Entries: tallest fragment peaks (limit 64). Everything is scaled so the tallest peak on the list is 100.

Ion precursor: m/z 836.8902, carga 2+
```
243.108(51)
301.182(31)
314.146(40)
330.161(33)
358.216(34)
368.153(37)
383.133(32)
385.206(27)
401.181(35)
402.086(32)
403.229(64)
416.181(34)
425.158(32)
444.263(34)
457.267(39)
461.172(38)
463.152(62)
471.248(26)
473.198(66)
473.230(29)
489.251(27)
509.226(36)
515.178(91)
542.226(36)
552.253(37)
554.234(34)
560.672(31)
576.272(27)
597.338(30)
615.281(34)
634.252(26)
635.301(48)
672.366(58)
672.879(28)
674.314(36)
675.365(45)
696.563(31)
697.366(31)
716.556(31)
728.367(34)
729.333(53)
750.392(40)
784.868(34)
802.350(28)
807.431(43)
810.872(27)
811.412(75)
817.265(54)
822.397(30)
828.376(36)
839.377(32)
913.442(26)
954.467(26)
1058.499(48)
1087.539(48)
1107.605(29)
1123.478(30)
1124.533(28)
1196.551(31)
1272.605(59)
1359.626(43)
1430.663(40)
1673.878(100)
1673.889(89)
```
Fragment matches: 403.229 y3, 697.366 y5, 811.412 y6, 1272.605 y10, 1359.626 y11, 1430.663 y12, 243.108 b3, 314.146 b4, 401.181 b5, 1123.478 b11, 828.376 precursor-NH3++
Putative peptide: NGAASDAFQNFFLDR
Reliability: high, 99%
Mods: none | Elemental formula: C74H105N21O24 | Calculated monoisotopic mass: 1671.7641 Da | Error: +1.0 ppm | Matched intensity: 20% | Bonds covered: 7 of 14 | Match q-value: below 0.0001 | Protein's organism: Caulobacter vibrioides | Observed mass: 1671.766 Da | Termini: one end was not made by the enzyme | Order not fixed by the main ion series: N1-A3, D6-Q9, L13-R15

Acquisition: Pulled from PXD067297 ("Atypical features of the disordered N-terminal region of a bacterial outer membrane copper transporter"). Species: Caulobacter vibrioides NA1000. Experimental condition: strain: NA1000; medium: PYE. Digestion: trypsin. Acquisition instrument: timsTOF Pro.